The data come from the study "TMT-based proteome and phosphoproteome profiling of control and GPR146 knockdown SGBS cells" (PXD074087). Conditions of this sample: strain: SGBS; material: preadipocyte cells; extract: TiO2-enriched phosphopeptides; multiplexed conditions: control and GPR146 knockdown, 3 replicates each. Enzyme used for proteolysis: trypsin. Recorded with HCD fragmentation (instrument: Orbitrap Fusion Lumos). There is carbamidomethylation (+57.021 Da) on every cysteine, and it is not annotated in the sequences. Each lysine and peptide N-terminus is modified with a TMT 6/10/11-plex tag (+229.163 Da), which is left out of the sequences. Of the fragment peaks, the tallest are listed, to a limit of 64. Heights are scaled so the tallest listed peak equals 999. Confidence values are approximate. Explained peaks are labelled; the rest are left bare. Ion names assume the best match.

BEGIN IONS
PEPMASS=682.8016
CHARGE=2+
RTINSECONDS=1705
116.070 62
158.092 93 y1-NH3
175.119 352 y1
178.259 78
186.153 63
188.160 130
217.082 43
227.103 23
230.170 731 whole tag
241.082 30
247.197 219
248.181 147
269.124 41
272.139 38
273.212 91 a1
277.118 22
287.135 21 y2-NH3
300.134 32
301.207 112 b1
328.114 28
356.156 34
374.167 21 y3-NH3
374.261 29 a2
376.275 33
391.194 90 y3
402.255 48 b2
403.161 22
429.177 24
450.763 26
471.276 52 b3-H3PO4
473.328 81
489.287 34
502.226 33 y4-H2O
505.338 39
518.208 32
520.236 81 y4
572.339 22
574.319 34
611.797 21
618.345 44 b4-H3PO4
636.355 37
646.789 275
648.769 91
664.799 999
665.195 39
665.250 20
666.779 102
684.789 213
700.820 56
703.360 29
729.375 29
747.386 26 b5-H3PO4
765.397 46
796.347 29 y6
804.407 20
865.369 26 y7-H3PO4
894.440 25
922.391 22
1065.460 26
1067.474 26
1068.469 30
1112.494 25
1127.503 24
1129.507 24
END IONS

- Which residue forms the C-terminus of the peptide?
  Arginine, written R.

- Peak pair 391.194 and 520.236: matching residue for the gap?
  Here the gap is 129.042, a match for glutamate (E) with its residue mass of 129.043.

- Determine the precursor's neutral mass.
  Mass (neutral) 1363.589 Da, computed as (m/z − 1.00728) × 2.

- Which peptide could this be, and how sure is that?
    ATS[Phospho]FEESER	good

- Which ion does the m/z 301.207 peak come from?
  Ion: b1. m/z: 301.207. Corresponds to the first residue (A), charge 1+.

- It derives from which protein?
  Rho GTPase-activating protein 29 (ARHGAP29, Q52LW3), residues 947 to 955.

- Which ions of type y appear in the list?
  y1, y3, y4 and y6.

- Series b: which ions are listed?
  b1 and b2.